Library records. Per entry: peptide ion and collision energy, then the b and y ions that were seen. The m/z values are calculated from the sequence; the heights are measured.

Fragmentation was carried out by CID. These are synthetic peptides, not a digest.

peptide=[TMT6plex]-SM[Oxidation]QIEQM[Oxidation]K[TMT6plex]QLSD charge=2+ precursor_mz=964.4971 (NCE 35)
592.2962: 67 (b3), 612.3106: 67 (y8++), 705.3802: 267 (b4), 733.8910: 400 (b8++), 797.9203: 533 (b9++), 819.4774: 200 (y5)
834.4229: 467 (b5), 854.4623: 867 (b10++), 897.9783: 1000 (b11++), 1094.5713: 267 (y7), 1223.6139: 200 (y8), 1336.6980: 67 (y9)
1464.7566: 67 (y10), 1611.7920: 67 (y11), 1707.9174: 67 (b10)

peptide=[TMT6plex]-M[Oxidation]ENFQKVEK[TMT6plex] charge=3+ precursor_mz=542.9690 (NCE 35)
302.6970: 50 (y3++), 366.7445: 220 (y4++), 376.2757: 380 (y1), 377.2056: 110 (b1), 430.7738: 60 (y5++), 504.3080: 160 (y6++)
505.3183: 1000 (y2), 506.2482: 340 (b2), 512.2602: 170 (b6++), 561.7944: 340 (b7++), 604.3867: 910 (y3), 620.2911: 150 (b3)
625.8508: 30 (y8++), 626.3157: 100 (b8++), 732.4817: 240 (y4), 767.3596: 190 (b4), 860.5403: 20 (y5), 895.4181: 460 (b5)
1023.5131: 60 (b6)

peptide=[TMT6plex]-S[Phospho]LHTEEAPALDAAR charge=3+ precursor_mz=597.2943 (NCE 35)
317.1932: 130 (y3), 324.1594: 80 (b3++), 357.2007: 170 (y7++), 374.6833: 50 (b4++), 392.7192: 30 (y8++), 397.1686: 70 (b1)
432.2201: 80 (y4), 439.2046: 150 (b5++), 503.7258: 370 (b6++), 521.7618: 20 (y10++), 539.2444: 600 (b7++), 545.3042: 120 (y5)
572.2856: 40 (y11++), 587.7708: 20 (b8++), 616.3413: 100 (y6), 623.2894: 70 (b9++), 640.8151: 10 (y12++), 647.3115: 90 (b3)
679.8314: 30 (b10++), 697.3572: 40 (y13++), 713.3940: 1000 (y7), 737.3448: 70 (b11++), 772.8634: 10 (b12++), 784.4312: 200 (y8)
808.3820: 10 (b13++), 913.4738: 130 (y9), 1006.4444: 20 (b6), 1042.5164: 50 (y10), 1077.4816: 80 (b7), 1143.5641: 40 (y11)